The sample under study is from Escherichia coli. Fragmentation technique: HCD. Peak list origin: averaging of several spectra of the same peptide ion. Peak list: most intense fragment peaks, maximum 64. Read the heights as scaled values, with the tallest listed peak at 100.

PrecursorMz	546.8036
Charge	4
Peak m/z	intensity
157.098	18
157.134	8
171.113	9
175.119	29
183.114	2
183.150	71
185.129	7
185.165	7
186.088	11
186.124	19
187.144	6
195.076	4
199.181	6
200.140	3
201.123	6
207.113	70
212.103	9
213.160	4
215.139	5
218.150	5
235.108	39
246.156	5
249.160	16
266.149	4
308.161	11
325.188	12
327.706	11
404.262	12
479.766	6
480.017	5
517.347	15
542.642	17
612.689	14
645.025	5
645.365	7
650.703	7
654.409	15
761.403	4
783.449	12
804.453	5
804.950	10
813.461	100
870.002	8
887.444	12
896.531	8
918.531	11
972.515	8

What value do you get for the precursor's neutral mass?
(m/z − 1.00728) × 4 = 2183.185 Da.

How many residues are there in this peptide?
The peptide has 18 residues.

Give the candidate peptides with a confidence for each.
YANPIPSREFILEHLTKR (prob. 0.99)

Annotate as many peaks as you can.
813.461 y13^2+
207.113 a2
235.108 b2
175.119 y1
542.642 y13^3+
517.347 y4
654.409 y5
612.689 y15^3+
325.188 int(NPI)
783.449 y6
404.262 y3
327.706 y5^2+
918.531 y15^2+
186.088 int(AN)
804.950 y13-NH3^2+
212.103 int(NP)
896.531 y7
870.002 y14^2+
650.703 y16^3+
187.144 int(LT-CO)
215.139 int(LT)
804.453 y13-H2O^2+

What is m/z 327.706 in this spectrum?
The ion at m/z 327.706 is y5^2+, corresponding to the last 5 residues (HLTKR), charge 2+.